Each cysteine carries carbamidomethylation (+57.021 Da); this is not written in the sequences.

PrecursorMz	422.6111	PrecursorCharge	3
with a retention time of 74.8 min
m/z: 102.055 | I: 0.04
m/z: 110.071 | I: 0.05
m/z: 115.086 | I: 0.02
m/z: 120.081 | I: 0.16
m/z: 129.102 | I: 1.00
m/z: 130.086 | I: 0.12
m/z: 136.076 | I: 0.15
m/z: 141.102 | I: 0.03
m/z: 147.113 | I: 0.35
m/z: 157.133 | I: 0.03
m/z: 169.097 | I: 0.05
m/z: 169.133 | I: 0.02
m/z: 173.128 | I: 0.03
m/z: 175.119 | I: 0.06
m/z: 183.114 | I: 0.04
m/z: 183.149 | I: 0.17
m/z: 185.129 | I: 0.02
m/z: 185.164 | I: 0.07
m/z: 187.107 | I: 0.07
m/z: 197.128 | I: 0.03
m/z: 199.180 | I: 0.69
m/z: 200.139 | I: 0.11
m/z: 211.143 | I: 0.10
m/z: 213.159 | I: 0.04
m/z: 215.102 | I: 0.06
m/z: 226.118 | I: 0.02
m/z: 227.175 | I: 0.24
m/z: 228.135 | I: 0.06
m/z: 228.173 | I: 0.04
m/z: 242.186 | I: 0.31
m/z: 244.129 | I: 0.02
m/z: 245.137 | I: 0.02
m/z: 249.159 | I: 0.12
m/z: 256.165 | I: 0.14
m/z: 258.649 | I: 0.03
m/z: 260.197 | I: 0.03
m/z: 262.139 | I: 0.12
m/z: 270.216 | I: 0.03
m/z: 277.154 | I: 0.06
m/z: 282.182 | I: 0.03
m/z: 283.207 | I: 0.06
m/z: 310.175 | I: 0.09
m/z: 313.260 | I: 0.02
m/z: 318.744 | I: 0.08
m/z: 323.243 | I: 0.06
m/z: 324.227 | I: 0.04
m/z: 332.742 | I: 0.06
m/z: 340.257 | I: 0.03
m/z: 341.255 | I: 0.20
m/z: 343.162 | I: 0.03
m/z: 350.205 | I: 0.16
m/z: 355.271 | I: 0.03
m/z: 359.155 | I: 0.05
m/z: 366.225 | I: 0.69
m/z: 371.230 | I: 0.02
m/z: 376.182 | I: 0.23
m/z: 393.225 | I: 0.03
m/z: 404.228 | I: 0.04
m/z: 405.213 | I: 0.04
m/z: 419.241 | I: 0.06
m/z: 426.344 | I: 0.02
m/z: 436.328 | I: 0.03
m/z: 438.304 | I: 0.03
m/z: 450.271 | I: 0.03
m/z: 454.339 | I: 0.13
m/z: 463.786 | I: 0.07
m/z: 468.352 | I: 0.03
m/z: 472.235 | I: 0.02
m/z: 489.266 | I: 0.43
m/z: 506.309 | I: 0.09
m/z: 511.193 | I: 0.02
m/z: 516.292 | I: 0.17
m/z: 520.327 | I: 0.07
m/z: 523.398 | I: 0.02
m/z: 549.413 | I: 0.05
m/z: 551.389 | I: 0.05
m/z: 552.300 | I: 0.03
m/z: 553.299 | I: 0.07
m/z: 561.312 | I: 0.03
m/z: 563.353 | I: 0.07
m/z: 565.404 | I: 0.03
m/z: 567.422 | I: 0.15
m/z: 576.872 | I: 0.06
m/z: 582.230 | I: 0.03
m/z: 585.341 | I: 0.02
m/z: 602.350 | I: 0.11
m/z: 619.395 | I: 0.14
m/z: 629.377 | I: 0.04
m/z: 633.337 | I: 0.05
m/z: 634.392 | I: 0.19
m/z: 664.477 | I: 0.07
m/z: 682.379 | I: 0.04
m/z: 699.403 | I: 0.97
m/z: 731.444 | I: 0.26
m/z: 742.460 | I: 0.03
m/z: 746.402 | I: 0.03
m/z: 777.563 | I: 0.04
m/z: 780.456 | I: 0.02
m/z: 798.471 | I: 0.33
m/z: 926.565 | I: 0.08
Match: LLLKVPIINDK - likely; or ILLKVPIINDK - long shot
I/L variants: identical fragment masses.
Assigned peaks under the best match:
  129.102 y1-H2O
  699.403 y6
  199.180 a2
  489.266 y4
  147.113 y1
  798.471 y7
  242.186 internal LK
  227.175 b2
  376.182 y3
  341.255 internal LKV
  350.205 y6++
  567.422 b5
  454.339 internal LLKV
  262.139 y2
  130.086 y1-NH3
  200.139 internal IN-CO
  602.350 y5
  926.565 y8
  664.477 b6
  553.299 internal PIIND
  520.327 y9++
  463.786 y8++
  332.742 b6++
  228.135 internal IN
  576.872 y10++
  359.155 y3-NH3
  549.413 b5-H2O
  777.563 b7
  324.227 b6-NH3++
  682.379 y6-NH3
  468.352 b4
  355.271 internal LLK
  438.304 internal LKVP
  343.162 internal IND
  340.257 b3
  197.128 internal VP
  472.235 y4-NH3
  245.137 y4++
  780.456 y7-H2O
  169.133 internal VP-CO
  244.129 y2-H2O
Another precursor seems to contribute: LPALFGVK, charge 2, m/z 422.77; its peaks: b2 211.143, b3 282.182, y4 450.271, y5 563.353, y6 634.392, y7 731.444

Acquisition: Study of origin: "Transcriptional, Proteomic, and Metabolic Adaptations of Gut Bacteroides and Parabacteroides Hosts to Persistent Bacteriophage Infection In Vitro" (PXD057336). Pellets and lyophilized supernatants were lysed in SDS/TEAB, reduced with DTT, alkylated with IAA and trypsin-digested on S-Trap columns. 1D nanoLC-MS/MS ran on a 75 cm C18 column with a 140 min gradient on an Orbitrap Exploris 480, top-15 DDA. Cleaved with trypsin. Data were collected with HCD fragmentation on Orbitrap Exploris 480.